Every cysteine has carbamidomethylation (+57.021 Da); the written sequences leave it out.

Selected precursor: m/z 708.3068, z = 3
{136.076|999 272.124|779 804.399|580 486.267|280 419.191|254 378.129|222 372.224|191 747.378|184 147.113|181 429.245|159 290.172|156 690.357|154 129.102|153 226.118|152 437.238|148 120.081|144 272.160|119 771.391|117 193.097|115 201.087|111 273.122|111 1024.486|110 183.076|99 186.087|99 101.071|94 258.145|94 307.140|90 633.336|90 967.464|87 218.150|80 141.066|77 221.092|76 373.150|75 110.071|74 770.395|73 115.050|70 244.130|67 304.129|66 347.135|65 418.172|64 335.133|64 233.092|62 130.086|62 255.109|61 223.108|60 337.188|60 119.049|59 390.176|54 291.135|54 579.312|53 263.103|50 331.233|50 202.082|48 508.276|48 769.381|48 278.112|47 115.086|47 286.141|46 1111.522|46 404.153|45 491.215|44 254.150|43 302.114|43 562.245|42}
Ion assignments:
- y1+, 147.113
- y3+, 372.224
- y4+, 429.245
- y5+, 486.267
- y6+, 633.336
- y7+, 690.357
- y8+, 747.378
- y9+, 804.399
- y10+, 967.464
- y11+, 1024.486
- y12+, 1111.522
- b2+, 115.050
- b3+, 186.087
- b4+, 273.122
- y1-H2O+, 129.102
- y1-NH3+, 130.086
- y2-NH3+, 258.145
- b4-H2O+, 255.109
- b5-H2O+, 418.172
- int. YG-CO, 193.097
- int. NS, 202.082
- int. YG, 221.092
- int. PQ, 226.118
- int. YGG, 278.112
- int. YGGG, 335.133
- Q immonium, 101.071
- F immonium, 120.081
- Y immonium, 136.076
Best match: GGASYGGGYQNSGYGGGFGGPQK [0.90]
Mods: none
Chemical formula: C92H127N27O32
Monoisotopic mass: 2121.9140 Da
Error: -7.3 ppm
Intensity explained: 56%
Bond coverage: 14 of 22
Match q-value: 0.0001
From protein: Zinc knuckle domain-containing protein (NCU08923, Q7S753)
Location: 100-122
Species: Neurospora crassa
Order not fixed by the main ion series: Y5-N11, P21-Q22

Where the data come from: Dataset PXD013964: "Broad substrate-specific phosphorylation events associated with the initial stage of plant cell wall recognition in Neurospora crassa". Species: Neurospora crassa. The sample: strain: FGSC 2489; genotype: wild type; medium: Vogel's salts, pre-grown on 2% sucrose; treatment: glucomannodextrins; dose: 2 mM; time: 2 minute. For digestion, trypsin was used. What were the spectra measured on? Q Exactive.